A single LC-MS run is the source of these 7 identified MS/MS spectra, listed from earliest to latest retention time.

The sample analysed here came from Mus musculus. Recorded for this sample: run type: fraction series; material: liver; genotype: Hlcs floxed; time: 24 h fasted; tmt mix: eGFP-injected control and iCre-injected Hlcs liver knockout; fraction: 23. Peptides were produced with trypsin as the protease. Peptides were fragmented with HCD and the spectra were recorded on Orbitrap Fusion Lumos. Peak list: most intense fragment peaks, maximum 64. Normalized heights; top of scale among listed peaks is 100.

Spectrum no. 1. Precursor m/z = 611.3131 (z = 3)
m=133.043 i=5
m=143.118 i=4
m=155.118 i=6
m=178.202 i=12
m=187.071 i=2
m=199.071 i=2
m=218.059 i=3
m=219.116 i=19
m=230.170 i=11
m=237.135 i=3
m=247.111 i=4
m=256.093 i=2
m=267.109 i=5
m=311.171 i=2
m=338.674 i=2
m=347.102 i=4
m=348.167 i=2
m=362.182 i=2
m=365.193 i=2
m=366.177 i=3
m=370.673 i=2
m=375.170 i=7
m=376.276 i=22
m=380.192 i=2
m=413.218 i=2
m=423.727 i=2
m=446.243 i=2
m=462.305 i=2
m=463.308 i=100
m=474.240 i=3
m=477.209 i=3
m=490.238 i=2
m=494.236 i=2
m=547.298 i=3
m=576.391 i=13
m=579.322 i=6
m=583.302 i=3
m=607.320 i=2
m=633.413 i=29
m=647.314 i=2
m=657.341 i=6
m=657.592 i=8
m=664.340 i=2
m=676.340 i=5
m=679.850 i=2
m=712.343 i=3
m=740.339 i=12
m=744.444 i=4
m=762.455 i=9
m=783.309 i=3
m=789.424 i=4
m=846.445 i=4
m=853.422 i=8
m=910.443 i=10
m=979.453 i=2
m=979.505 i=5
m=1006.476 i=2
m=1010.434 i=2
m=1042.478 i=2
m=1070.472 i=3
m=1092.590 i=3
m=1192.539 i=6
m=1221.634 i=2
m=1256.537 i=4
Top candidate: M[Oxidation]VQVHELGC[Carbamidomethyl]EGISK[TMT6plex] (confident)
Molecular formula: C74[13C]4H131N20[15N]O25S2
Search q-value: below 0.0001
Organism: Mus musculus
Precursor neutral mass: 1830.917 Da
Peak annotations: 376.276 (y1); 463.308 (y2); 576.391 (y3); 633.413 (y4); 762.455 (y5); 979.505 (y7); 1092.590 (y8); 1221.634 (y9); 679.850 (y10^2); 247.111 (b2); 375.170 (b3); 474.240 (b4); 740.339 (b6); 370.673 (b6^2); 853.422 (b7); 910.443 (b8); 1070.472 (b9); 1256.537 (b11); 744.444 (y5-H2O); 311.171 (b3-CH4SO); 547.298 (b5-CH4SO); 676.340 (b6-CH4SO); 789.424 (b7-CH4SO); 846.445 (b8-CH4SO); 1006.476 (b9-CH4SO); 1192.539 (b11-CH4SO); 219.116 (a2); 446.243 (a4); 712.343 (a6); 1042.478 (a9); 187.071 (int(EG)); 218.059 (int(GC[Carbamidomethyl])); 237.135 (int(VH)); 267.109 (int(HE)); 347.102 (int(GC[Carbamidomethyl]E)); 348.167 (int(VHE-H2O)); 362.182 (int(HEL-H2O)); 365.193 (int(QVH)); 366.177 (int(VHE)); 380.192 (int(HEL)); 494.236 (int(QVHE)); 133.043 (Imm-C(cam)); 230.170 (intact tag)

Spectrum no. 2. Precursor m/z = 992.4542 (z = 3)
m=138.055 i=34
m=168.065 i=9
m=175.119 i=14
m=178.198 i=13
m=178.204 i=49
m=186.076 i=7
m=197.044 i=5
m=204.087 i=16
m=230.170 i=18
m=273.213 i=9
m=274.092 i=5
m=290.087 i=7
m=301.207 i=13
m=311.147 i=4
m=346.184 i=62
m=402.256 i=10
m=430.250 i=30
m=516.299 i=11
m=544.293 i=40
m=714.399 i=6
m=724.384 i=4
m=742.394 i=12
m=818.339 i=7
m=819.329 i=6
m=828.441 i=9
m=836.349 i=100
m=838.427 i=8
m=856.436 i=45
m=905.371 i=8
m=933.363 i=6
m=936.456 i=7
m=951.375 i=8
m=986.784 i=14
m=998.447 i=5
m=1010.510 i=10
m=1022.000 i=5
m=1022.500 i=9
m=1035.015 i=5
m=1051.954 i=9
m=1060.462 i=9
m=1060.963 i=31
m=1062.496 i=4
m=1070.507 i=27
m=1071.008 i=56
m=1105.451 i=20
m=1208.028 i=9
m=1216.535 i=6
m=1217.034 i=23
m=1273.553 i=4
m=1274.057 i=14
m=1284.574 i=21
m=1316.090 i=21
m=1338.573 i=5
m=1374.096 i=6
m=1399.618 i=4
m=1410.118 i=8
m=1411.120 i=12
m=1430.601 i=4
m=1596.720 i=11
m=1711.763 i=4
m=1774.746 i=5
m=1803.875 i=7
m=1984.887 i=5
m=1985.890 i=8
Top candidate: [TMT6plex]-AENPTNPGPGGSGYWRPGN[Deamidated]SGSGSDGNR (fairly confident)
Molecular formula: C120[13C]4H184N39[15N]O46
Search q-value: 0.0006
Precursor neutral mass: 2974.341 Da
Peak annotations: 175.119 (y1); 346.184 (y3); 836.349 (y9); 951.375 (y10); 1105.451 (y12); 1060.462 (y22^2); 1216.535 (y25^2); 1273.553 (y26^2); 301.207 (b1); 430.250 (b2); 544.293 (b3); 742.394 (b5); 856.436 (b6); 1010.510 (b8); 1070.507 (b19^2); 818.339 (y9-H2O); 819.329 (y9-NH3); 933.363 (y10-H2O); 1430.601 (y14-NH3); 1051.954 (y22-NH3^2); 1208.028 (y25-NH3^2); 724.384 (b5-H2O); 838.427 (b6-H2O); 936.456 (b7-NH3); 273.213 (a1); 402.256 (a2); 516.299 (a3); 714.399 (a5); 828.441 (a6); 986.784 (precursor-NH3^3); 230.170 (intact tag); 1071.008 (b19^2 isotope)

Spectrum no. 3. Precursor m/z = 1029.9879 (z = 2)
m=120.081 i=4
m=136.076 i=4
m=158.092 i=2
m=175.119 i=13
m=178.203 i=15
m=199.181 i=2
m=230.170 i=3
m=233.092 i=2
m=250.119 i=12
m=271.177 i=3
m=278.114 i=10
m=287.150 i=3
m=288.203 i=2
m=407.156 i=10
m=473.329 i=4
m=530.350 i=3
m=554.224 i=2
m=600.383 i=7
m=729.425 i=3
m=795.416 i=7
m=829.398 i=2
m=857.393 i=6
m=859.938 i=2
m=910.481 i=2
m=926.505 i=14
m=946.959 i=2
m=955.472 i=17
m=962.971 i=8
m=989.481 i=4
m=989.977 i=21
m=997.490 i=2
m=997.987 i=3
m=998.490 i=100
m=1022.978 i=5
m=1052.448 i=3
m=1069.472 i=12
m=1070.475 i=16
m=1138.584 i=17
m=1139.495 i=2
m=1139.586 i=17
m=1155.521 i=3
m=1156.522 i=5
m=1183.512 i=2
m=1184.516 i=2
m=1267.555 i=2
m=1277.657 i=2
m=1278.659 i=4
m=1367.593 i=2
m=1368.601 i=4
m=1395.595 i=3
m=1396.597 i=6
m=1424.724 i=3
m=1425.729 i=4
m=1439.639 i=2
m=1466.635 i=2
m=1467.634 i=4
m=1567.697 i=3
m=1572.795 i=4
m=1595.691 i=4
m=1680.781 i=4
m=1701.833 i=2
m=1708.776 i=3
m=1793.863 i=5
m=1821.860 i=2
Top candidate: NYEFFRPDNM[Oxidation]EAQLIR (confident)
Molecular formula: C91H135N25O28S
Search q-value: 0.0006
Organism: Mus musculus
Precursor neutral mass: 2057.961 Da
Peak annotations: 175.119 (y1); 288.203 (y2); 600.383 (y5); 729.425 (y6); 278.114 (b2); 407.156 (b3); 554.224 (b4); 857.393 (b6); 1069.472 (b8); 1183.512 (b9); 158.092 (y1-NH3); 271.177 (y2-NH3); 926.505 (y8-CH4SO); 1138.584 (y10-CH4SO); 1052.448 (b8-NH3); 1395.595 (b11-CH4SO); 1466.635 (b12-CH4SO); 250.119 (a2); 829.398 (a6); 1155.521 (a9); 997.987 (precursor-CH4SO^2); 120.081 (Imm-F); 136.076 (Imm-Y); 1139.586 (y10-CH4SO isotope); 1184.516 (b9 isotope)

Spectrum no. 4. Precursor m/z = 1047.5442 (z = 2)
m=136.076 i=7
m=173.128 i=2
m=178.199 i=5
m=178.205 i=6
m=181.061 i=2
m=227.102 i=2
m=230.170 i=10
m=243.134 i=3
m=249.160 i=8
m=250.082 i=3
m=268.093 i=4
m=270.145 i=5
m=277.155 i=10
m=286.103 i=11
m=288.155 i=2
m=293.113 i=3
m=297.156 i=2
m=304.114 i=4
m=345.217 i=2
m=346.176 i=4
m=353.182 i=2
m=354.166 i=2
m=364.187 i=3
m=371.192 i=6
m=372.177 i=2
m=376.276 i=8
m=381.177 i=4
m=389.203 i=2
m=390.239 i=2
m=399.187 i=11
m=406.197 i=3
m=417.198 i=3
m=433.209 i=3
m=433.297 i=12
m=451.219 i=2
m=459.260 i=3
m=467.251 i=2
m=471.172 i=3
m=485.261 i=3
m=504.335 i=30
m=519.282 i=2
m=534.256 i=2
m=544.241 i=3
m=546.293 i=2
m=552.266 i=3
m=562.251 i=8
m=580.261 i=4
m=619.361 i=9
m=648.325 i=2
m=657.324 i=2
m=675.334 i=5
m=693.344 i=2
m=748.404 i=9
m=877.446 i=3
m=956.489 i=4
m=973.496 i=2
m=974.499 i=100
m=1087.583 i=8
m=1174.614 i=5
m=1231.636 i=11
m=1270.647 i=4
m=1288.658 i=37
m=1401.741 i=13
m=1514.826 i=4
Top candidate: ESSIYLIGGSIPEEDAGK[TMT6plex] (confident)
Molecular formula: C89[13C]4H149N20[15N]O33
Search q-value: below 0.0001
Organism: Mus musculus
Precursor neutral mass: 2093.074 Da
Peak annotations: 376.276 (y1); 433.297 (y2); 504.335 (y3); 619.361 (y4); 748.404 (y5); 877.446 (y6); 974.499 (y7); 1087.583 (y8); 1174.614 (y9); 1231.636 (y10); 1288.658 (y11); 1401.741 (y12); 1514.826 (y13); 304.114 (b3); 417.198 (b4); 580.261 (b5); 693.344 (b6); 956.489 (y7-H2O); 1270.647 (y11-H2O); 286.103 (b3-H2O); 399.187 (b4-H2O); 562.251 (b5-H2O); 675.334 (b6-H2O); 389.203 (a4); 552.266 (a5); 227.102 (int(PE)); 249.160 (int(IY-CO)); 270.145 (int(SSI-H2O)); 277.155 (int(IY)); 288.155 (int(SSI)); 346.176 (int(SIY-H2O)); 364.187 (int(SIY)); 390.239 (int(IYL)); 451.219 (int(SSIY)); 471.172 (int(PEED)); 136.076 (Imm-Y); 230.170 (intact tag)

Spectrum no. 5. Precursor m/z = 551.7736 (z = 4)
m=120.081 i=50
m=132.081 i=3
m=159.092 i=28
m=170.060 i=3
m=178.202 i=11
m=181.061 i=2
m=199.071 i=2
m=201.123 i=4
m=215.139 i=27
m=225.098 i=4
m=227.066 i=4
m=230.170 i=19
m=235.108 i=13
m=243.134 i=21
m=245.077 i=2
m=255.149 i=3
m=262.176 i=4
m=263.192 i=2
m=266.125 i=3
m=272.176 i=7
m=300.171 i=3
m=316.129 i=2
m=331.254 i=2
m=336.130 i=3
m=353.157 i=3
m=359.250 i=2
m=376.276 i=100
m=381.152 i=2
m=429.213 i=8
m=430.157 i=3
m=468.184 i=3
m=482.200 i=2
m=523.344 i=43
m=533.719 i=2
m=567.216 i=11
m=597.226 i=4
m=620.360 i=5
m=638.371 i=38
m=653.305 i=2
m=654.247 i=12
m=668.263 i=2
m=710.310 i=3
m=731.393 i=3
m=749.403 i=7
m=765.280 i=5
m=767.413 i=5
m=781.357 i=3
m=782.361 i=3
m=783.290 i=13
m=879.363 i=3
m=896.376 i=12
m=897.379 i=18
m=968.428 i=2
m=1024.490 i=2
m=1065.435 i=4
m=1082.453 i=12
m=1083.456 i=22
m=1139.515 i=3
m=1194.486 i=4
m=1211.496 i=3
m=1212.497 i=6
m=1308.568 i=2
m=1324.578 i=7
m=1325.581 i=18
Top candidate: IEWLESHQDADIEDFK[TMT6plex] (fairly confident)
Molecular formula: C96[13C]4H147N22[15N]O33
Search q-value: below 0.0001
Organism: Mus musculus
Precursor neutral mass: 2203.065 Da
Peak annotations: 376.276 (y1); 523.344 (y2); 262.176 (y2^2); 638.371 (y3); 767.413 (y4); 243.134 (b2); 429.213 (b3); 1324.578 (b11); 359.250 (y1-NH3); 620.360 (y3-H2O); 749.403 (y4-H2O); 215.139 (a2); 225.098 (int(SH)); 227.066 (int(ED-H2O)); 245.077 (int(ED)); 266.125 (int(HQ)); 272.176 (int(WL-CO)); 300.171 (int(WL)); 316.129 (int(EW)); 353.157 (int(SHQ)); 381.152 (int(HQD)); 430.157 (int(QDAD)); 468.184 (int(SHQD)); 482.200 (int(ESHQ)); 120.081 (Imm-F); 159.092 (Imm-W); 230.170 (intact tag)

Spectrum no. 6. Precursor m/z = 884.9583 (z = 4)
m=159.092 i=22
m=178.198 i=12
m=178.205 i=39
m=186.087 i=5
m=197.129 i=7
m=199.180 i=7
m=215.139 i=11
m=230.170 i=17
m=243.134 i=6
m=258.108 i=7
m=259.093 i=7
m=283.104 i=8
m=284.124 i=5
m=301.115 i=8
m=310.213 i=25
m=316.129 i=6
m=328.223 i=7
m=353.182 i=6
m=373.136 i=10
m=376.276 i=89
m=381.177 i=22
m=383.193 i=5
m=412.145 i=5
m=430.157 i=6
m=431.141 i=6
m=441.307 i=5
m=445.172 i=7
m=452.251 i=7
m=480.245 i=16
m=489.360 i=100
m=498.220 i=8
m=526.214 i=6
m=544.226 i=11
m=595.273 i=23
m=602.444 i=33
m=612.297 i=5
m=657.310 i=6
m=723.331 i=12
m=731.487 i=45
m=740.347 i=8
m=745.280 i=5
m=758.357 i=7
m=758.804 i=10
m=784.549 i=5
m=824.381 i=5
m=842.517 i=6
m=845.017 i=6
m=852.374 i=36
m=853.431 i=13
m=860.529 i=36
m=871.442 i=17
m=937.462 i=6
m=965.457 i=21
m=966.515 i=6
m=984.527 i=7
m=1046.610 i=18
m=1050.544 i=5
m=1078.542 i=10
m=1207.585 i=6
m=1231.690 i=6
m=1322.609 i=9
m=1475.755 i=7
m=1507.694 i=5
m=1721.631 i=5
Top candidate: LTIIGEEDLPPGEVDQELIEDGQWEEILK[TMT6plex] (fairly confident)
Molecular formula: C155[13C]4H251N34[15N]O55
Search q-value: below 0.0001
Organism: Mus musculus
Precursor neutral mass: 3535.804 Da
Peak annotations: 376.276 (y1); 489.360 (y2); 602.444 (y3); 731.487 (y4); 860.529 (y5); 1046.610 (y6); 1231.690 (y8); 1475.755 (y10); 215.139 (b2); 328.223 (b3); 441.307 (b4); 871.442 (b8); 984.527 (b9); 842.517 (y5-H2O); 197.129 (b2-H2O); 310.213 (b3-H2O); 853.431 (b8-H2O); 966.515 (b9-H2O); 186.087 (int(GQ)); 243.134 (int(EL)); 258.108 (int(QE)); 259.093 (int(EE)); 284.124 (int(PGE)); 301.115 (int(DGQ)); 316.129 (int(WE)); 373.136 (int(DQE)); 381.177 (int(PPGE)); 383.193 (int(PGEV)); 430.157 (int(EDGQ)); 431.141 (int(GEED)); 445.172 (int(WEE)); 480.245 (int(PPGEV)); 498.220 (int(PGEVD)); 595.273 (int(PPGEVD)); 159.092 (Imm-W); 230.170 (intact tag)

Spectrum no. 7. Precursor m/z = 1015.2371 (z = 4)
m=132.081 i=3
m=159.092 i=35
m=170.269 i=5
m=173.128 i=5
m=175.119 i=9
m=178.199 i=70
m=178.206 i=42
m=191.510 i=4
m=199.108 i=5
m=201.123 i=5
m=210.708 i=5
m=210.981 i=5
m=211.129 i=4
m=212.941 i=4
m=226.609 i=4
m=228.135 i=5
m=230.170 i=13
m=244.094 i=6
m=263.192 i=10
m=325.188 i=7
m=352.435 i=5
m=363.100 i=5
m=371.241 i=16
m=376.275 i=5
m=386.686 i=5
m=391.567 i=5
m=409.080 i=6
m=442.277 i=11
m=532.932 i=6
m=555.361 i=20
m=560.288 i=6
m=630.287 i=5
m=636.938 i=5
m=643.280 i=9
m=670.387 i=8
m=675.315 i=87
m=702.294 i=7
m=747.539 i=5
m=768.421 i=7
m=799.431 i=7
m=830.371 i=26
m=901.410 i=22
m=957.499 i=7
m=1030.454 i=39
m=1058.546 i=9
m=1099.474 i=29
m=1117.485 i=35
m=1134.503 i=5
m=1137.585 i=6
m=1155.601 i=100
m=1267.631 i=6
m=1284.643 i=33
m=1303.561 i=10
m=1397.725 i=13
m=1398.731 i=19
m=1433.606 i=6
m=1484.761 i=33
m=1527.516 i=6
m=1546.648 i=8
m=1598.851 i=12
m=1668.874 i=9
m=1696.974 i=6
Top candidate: [TMT6plex]-GGSEDPEESWENLVSDEDLAALSLEPTSAEDLAPVR as its M+1 isotope (confident)
Molecular formula: C170[13C]4H271N42[15N]O68
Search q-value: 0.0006
Organism: Mus musculus
Precursor neutral mass: 4056.919 Da (M+1 peak)
Peak annotations: 175.119 (y1); 371.241 (y3); 442.277 (y4); 555.361 (y5); 670.387 (y6); 799.431 (y7); 957.499 (y9); 1058.546 (y10); 1155.601 (y11); 1284.643 (y12); 1397.725 (y13); 1484.761 (y14); 1668.874 (y16); 560.288 (b4); 675.315 (b5); 901.410 (b7); 1030.454 (b8); 1117.485 (b9); 1303.561 (b10); 1546.648 (b12); 1137.585 (y11-H2O); 1099.474 (b9-H2O); 173.128 (int(LS-CO)); 199.108 (int(PT)); 201.123 (int(LS)); 228.135 (int(NL)); 244.094 (int(EN)); 159.092 (Imm-W); 230.170 (intact tag); 1398.731 (y13 isotope)